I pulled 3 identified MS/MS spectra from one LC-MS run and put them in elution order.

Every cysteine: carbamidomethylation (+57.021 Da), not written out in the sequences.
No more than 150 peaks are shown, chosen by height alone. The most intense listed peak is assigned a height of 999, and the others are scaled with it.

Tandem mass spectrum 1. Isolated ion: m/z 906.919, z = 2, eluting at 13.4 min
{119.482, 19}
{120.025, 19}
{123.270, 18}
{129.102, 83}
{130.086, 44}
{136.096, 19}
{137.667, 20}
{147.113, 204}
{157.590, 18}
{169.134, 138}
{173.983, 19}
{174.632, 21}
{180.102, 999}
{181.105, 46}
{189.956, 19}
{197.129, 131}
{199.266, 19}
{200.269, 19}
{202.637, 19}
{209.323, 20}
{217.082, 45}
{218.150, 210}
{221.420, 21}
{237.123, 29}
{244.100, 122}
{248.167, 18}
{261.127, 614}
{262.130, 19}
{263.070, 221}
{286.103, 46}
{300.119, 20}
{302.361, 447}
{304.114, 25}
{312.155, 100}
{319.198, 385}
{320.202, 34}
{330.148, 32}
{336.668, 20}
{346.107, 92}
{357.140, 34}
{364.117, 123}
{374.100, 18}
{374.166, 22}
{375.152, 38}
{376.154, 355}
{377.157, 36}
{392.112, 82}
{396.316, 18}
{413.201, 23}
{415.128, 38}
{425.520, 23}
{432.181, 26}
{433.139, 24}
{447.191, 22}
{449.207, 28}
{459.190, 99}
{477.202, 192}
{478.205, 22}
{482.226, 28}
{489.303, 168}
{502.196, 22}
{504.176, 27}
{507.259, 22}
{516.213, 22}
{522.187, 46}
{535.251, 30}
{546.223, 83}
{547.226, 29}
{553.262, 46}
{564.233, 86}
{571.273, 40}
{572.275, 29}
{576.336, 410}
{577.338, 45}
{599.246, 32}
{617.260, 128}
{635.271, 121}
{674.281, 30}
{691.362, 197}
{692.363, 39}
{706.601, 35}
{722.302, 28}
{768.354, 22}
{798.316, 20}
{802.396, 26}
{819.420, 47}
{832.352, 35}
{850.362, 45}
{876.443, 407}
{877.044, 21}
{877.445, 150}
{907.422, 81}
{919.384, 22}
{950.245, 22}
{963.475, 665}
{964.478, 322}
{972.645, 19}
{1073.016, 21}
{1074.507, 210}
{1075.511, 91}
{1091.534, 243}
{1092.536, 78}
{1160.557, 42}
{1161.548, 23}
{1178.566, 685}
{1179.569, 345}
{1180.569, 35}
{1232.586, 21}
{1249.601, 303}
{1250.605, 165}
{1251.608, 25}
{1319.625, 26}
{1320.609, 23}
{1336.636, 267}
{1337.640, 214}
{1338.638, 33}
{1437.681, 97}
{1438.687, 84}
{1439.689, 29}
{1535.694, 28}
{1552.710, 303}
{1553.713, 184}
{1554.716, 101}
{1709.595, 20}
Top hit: LM[Oxidation]DTSASQSGQDSGLTAK, 99%
Mods: oxidation on M2
Chemical formula: C71H121N21O32S
Calculated monoisotopic mass: 1811.8207 Da
Intensity explained: 76%
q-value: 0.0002
Species: Legionella pneumophila
Specificity: one end was not made by the enzyme
Order taken from the database: L1-M2, G14-L15
Ion assignments:
y1-H2O: 129.102
y1-NH3: 130.086
y1: 147.113
b2-CH4SO: 197.129
internal DT: 217.082
y2: 218.150
b2: 261.127
b2 iso1: 262.130
internal M[Oxidation]D: 263.070
internal DTS-H2O: 286.103
internal DTS: 304.114
b3-CH4SO: 312.155
y3: 319.198
y3 iso1: 320.202
internal M[Oxidation]DT-H2O: 346.107
internal M[Oxidation]DT: 364.117
internal SASQ: 374.166
internal DTSA: 375.152
b3: 376.154
b3 iso1: 377.157
b4-CH4SO: 413.201
a4: 449.207
b4-H2O: 459.190
b4: 477.202
b4 iso1: 478.205
y5: 489.303
b5-H2O: 546.223
b5-H2O iso1: 547.226
b5: 564.233
b6-CH4SO: 571.273
b6-CH4SO iso1: 572.275
y6: 576.336
y6 iso1: 577.338
b6-H2O: 617.260
b6: 635.271
y7: 691.362
y7 iso1: 692.363
b7: 722.302
y8-NH3: 802.396
y8: 819.420
b8-H2O: 832.352
b8: 850.362
y9: 876.443
y9 iso1: 877.445
b9-H2O: 919.384
y10: 963.475
y10 iso1: 964.478
y11-NH3: 1074.507
y11-NH3 iso1: 1075.511
y11: 1091.534
y11 iso1: 1092.536
y12-H2O: 1160.557
y12: 1178.566
y12 iso1: 1179.569
y12 iso2: 1180.569
y13-NH3: 1232.586
y13: 1249.601
y13 iso1: 1250.605
y13 iso2: 1251.608
y14: 1336.636
y14 iso1: 1337.640
y14 iso2: 1338.638
y15: 1437.681
y15 iso1: 1438.687
y15 iso2: 1439.689
y16-NH3: 1535.694
y16: 1552.710
y16 iso1: 1553.713
y16 iso2: 1554.716

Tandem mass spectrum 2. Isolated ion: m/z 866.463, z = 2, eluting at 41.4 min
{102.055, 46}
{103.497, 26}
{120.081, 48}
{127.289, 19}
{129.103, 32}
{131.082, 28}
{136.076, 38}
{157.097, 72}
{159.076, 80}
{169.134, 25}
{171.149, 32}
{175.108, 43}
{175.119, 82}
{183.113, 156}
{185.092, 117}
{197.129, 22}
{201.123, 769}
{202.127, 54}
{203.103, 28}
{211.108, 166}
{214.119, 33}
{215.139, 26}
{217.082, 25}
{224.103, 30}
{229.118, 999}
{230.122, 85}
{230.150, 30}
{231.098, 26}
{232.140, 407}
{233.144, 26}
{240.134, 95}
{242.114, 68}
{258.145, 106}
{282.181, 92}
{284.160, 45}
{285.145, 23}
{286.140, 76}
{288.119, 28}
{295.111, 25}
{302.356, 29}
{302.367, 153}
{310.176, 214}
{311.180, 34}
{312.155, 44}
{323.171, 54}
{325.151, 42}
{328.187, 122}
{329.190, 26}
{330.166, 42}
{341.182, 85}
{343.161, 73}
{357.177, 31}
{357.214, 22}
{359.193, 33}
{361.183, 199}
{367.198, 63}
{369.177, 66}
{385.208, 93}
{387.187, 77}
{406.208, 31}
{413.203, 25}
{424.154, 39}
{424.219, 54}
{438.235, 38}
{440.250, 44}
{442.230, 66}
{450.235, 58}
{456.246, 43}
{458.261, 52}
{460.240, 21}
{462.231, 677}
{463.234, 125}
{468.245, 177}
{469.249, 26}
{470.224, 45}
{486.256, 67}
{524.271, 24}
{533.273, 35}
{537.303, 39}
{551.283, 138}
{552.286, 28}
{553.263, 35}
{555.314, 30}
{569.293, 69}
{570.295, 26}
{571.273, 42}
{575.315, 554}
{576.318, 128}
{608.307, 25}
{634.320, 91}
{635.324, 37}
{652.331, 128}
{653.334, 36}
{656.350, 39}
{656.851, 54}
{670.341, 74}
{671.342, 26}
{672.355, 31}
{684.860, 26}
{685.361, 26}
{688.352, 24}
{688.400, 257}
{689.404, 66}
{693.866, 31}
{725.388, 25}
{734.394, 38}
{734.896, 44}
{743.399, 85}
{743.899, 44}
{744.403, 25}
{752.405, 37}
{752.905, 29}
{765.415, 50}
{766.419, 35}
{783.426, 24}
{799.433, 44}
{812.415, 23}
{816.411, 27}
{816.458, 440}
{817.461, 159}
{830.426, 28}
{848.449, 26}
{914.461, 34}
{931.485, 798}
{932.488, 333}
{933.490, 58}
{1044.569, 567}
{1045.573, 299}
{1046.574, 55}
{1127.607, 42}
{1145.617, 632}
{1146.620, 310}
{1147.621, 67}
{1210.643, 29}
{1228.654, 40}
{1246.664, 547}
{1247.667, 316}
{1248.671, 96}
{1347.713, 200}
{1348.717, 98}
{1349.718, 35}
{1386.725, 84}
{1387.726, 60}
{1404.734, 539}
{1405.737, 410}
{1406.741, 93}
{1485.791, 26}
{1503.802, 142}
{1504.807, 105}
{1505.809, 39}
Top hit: Q[Deamidated]VVGTTTLDQIITEGR, 99%
Mods: deamidation on Q1
Chemical formula: C73H126N20O28
Calculated monoisotopic mass: 1730.9050 Da
Intensity explained: 82%
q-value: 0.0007
Species: Legionella pneumophila
Order taken from the database: Q1-V2
Ion assignments:
a1: 102.055
internal VG-CO: 129.103
internal GT-CO: 131.082
internal VG: 157.097
internal GT: 159.076
internal TT-CO: 175.108
y1: 175.119
internal TT-H2O: 185.092
internal TL-H2O: 197.129
a2: 201.123
a2 iso1: 202.127
internal TT: 203.103
b2-H2O: 211.108
internal TL: 215.139
b2: 229.118
b2 iso1: 230.122
internal TE: 231.098
y2: 232.140
y2 iso1: 233.144
internal VGT-H2O: 240.134
internal VGT: 258.145
internal TEG: 288.119
b3-H2O: 310.176
b3-H2O iso1: 311.180
internal TLD-H2O: 312.155
b3: 328.187
b3 iso1: 329.190
internal TLD: 330.166
internal LDQ: 357.177
a4: 357.214
internal VGTT: 359.193
y3: 361.183
b4-H2O: 367.198
b4: 385.208
a5: 458.261
y4: 462.231
y4 iso1: 463.234
b5-H2O: 468.245
b5-H2O iso1: 469.249
b5: 486.256
b6-H2O: 569.293
b6-H2O iso1: 570.295
y5: 575.315
y5 iso1: 576.318
b7-H2O: 670.341
b7-H2O iso1: 671.342
b7: 688.352
y6: 688.400
y6 iso1: 689.404
y13-H2O^2: 693.866
y14-H2O^2: 743.399
y14-H2O^2 iso1: 743.899
y14-H2O^2 iso2: 744.403
y14^2: 752.405
y14^2 iso1: 752.905
b8-H2O: 783.426
y7-NH3: 799.433
y7: 816.458
y7 iso1: 817.461
y8-NH3: 914.461
y8: 931.485
y8 iso1: 932.488
y8 iso2: 933.490
y9: 1044.569
y9 iso1: 1045.573
y9 iso2: 1046.574
y10-H2O: 1127.607
y10: 1145.617
y10 iso1: 1146.620
y10 iso2: 1147.621
y11-H2O: 1228.654
y11: 1246.664
y11 iso1: 1247.667
y11 iso2: 1248.671
y12: 1347.713
y12 iso1: 1348.717
y12 iso2: 1349.718
y13-H2O: 1386.725
y13-H2O iso1: 1387.726
y13: 1404.734
y13 iso1: 1405.737
y13 iso2: 1406.741
y14-H2O: 1485.791
y14: 1503.802
y14 iso1: 1504.807
y14 iso2: 1505.809

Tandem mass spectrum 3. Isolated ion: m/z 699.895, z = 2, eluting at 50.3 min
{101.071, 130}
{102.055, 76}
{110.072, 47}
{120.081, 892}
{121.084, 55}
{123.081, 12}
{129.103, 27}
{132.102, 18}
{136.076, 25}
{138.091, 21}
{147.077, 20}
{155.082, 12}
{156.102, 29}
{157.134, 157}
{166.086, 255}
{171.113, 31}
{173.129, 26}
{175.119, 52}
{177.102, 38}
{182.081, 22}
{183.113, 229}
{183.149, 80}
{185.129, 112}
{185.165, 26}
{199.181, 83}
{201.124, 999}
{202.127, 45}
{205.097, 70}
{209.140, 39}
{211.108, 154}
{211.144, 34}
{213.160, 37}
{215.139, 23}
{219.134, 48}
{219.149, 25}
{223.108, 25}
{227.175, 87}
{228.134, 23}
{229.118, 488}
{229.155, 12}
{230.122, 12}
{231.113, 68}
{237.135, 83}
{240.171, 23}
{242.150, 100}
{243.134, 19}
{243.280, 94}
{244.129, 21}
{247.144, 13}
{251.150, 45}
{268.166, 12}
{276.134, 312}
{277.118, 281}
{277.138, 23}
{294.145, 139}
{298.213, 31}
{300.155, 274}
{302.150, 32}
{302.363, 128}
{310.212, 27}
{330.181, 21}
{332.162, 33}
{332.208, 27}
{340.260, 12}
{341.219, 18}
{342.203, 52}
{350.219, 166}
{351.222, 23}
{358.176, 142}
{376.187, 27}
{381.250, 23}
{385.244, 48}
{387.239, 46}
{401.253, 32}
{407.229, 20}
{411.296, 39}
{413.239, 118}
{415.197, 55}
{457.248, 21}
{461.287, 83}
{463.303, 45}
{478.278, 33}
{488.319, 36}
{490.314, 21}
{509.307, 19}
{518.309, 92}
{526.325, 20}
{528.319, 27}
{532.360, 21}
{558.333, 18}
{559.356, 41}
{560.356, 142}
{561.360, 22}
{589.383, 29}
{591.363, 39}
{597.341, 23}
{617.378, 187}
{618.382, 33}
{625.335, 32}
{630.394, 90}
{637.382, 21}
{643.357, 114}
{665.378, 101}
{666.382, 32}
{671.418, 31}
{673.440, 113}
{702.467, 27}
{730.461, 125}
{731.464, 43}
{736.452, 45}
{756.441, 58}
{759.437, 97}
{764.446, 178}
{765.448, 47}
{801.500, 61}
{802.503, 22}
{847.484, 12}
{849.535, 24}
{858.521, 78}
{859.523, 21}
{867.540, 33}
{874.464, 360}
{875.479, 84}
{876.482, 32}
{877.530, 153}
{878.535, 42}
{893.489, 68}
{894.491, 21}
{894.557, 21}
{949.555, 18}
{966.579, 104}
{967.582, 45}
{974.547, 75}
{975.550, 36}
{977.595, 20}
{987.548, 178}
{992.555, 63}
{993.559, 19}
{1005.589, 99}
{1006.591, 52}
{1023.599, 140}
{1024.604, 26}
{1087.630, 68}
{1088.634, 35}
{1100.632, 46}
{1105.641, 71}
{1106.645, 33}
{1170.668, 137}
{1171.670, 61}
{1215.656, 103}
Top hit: EVFGPILHVIQF, 99%
Mods: none
Chemical formula: C69H103N15O16
Calculated monoisotopic mass: 1397.7707 Da
Intensity explained: 58%
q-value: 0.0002
Specificity: one end was not made by the enzyme
Order taken from the database: E1-V2, P5-H8
Ion assignments:
imm Q: 101.071
a1: 102.055
imm H: 110.072
imm F: 120.081
imm F iso1: 121.084
internal GP: 155.082
y1: 166.086
internal FG-CO: 177.102
internal PI-CO: 183.149
internal VI-CO: 185.165
internal IL-CO: 199.181
a2: 201.124
a2 iso1: 202.127
internal FG: 205.097
internal HV-CO: 209.140
b2-H2O: 211.108
internal PI: 211.144
internal VI: 213.160
internal VF-CO: 219.149
internal IL: 227.175
b2: 229.118
b2 iso1: 230.122
internal HV: 237.135
internal IQ: 242.150
internal VF: 247.144
internal LH: 251.150
internal GPI: 268.166
y2-H2O: 276.134
y2-NH3: 277.118
y2-H2O iso1: 277.138
y2: 294.145
internal FGP: 302.150
internal VIQ: 341.219
internal LHV: 350.219
internal LHV iso1: 351.222
b3-H2O: 358.176
b3: 376.187
internal GPIL: 381.250
y3: 407.229
b4-H2O: 415.197
internal PILH: 461.287
internal ILHV: 463.303
internal HVIQ: 478.278
internal PILHV: 560.356
internal PILHV iso1: 561.360
b6-H2O: 625.335
internal PILHVI: 673.440
b8-H2O: 875.479
b8-H2O iso1: 876.482
b8: 893.489
b8 iso1: 894.491
y8-NH3: 949.555
y8: 966.579
y8 iso1: 967.582
b9-H2O: 974.547
b9-H2O iso1: 975.550
b9: 992.555
b9 iso1: 993.559
y9: 1023.599
y9 iso1: 1024.604
b10-H2O: 1087.630
b10-H2O iso1: 1088.634
b10: 1105.641
b10 iso1: 1106.645
y10: 1170.668
y10 iso1: 1171.670

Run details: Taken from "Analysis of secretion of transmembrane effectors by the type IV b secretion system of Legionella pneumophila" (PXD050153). Species sampled: Legionella pneumophila. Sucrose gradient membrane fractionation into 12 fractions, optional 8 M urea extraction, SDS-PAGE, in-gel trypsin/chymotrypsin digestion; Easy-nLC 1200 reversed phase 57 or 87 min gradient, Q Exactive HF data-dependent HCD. Protease used: trypsin. Fragmentation method: HCD.